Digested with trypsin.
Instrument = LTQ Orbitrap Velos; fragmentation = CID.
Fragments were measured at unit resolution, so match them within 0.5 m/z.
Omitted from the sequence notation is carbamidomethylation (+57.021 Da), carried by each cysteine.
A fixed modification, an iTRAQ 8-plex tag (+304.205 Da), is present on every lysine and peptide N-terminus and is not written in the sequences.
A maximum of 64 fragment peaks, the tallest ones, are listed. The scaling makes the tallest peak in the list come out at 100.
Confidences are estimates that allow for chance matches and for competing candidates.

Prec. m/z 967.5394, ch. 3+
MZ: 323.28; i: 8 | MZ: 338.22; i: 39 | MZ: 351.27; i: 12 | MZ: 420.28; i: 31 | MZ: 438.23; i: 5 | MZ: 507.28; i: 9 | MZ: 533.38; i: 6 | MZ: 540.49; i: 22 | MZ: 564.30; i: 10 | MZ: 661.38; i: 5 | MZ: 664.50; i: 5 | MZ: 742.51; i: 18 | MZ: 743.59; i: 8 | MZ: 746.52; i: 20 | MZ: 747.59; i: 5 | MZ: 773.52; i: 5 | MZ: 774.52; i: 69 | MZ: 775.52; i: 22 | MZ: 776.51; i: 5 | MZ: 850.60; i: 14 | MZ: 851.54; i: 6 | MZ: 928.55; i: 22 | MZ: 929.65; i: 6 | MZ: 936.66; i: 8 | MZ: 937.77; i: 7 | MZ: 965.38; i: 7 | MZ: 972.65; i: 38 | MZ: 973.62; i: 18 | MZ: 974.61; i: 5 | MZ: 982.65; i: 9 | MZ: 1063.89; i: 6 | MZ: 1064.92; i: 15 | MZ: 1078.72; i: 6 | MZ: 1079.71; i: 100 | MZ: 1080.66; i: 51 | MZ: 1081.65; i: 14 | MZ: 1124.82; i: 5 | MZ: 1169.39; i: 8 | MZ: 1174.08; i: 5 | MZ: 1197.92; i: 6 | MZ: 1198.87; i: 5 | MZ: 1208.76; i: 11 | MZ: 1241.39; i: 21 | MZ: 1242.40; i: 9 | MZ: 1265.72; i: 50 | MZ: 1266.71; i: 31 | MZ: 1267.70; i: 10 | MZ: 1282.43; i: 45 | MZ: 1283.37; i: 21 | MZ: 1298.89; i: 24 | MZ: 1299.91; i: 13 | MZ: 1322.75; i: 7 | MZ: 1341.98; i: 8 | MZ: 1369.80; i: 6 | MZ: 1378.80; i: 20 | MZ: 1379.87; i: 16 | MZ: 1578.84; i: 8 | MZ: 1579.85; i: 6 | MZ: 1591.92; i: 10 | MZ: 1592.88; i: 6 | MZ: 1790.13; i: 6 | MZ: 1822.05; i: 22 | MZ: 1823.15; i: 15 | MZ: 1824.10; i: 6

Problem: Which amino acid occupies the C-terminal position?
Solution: That is arginine (R).

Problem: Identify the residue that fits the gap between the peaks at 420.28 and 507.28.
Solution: A difference of 87.00 is observed; it matches serine (S), residue mass 87.03.

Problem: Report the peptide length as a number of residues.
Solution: Residue count: 22.

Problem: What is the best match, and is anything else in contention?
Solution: DSGPLPTPPGVSLLGEPPKDYR
Probability correct: 99%

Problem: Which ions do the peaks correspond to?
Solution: y2 338.22 | b1 420.28 | b2 507.28 | y6^2+ 540.49 | b3 564.30 | b4 661.38 | a5 or y10^2+ 746.52 | b5 774.52 | b5 M+1 775.52 | y15^2+ 965.38 | b7 972.65 | b7 M+1 973.62 | y5 982.65 | y6 1079.71 | y6 M+1 1080.66 | y19^2+ 1169.39 | y20^2+ 1197.92 | y7 1208.76 | y21^2+ 1241.39 | y8 1265.72 | y8 M+1 1266.71 | b20^2+ 1282.43 | b11 1322.75 | y9 1378.80 | y9 M+1 1379.87 | y11 1578.84 | y11 M+1 1579.85 | b16 1822.05 | b16 M+1 1823.15

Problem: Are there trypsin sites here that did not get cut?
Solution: Number missed: 1, directly after K19.

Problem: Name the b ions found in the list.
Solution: b1, b2, b3, b4, b5, b7, b11, b16 and b20.

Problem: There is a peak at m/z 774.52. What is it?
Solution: The signal at m/z 774.52 corresponds to b5, namely the first 5 residues (DSGPL), charge 1+.

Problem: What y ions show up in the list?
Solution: y2, y5, y6, y7, y8, y9, y11, y15, y19, y20 and y21.